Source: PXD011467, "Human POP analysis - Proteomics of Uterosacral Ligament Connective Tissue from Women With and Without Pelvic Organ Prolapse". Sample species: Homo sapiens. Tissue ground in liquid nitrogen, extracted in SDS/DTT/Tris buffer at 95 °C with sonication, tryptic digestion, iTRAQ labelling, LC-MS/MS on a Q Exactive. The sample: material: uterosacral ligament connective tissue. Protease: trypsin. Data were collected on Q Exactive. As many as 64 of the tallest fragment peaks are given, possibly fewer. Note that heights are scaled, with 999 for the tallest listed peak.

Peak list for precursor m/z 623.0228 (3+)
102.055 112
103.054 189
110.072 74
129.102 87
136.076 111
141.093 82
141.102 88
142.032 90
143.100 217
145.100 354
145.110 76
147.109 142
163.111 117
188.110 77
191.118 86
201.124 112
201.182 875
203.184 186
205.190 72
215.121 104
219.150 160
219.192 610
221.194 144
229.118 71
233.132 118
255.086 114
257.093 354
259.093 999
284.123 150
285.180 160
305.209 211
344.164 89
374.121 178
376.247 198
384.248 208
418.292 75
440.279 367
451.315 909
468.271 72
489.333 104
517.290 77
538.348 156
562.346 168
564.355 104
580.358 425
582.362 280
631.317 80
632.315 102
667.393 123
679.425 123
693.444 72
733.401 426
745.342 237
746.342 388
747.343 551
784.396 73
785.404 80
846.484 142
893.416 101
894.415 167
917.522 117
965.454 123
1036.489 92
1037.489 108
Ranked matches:
1. [+304.2054]-ALEDLAQELEK[+304.2054] | 99%
Modified residues: an iTRAQ 8-plex tag on the N-terminus and an iTRAQ 8-plex tag on K11 | Explained intensity: 22% | Cleavages seen: 8 of 10 | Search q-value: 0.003 | Species: Homo sapiens | Order not shown by the fragments: E3-D4, Q7-E8
Interpreted peaks: 102.055 -> imm E, 305.209 -> intact tag, 376.247 -> b1+, 451.315 -> y1+, 489.333 -> b2+, 562.346 -> y2-H2O+, 580.358 -> y2+, 693.444 -> y3+, 733.401 -> b4+, 846.484 -> b5+, 917.522 -> b6+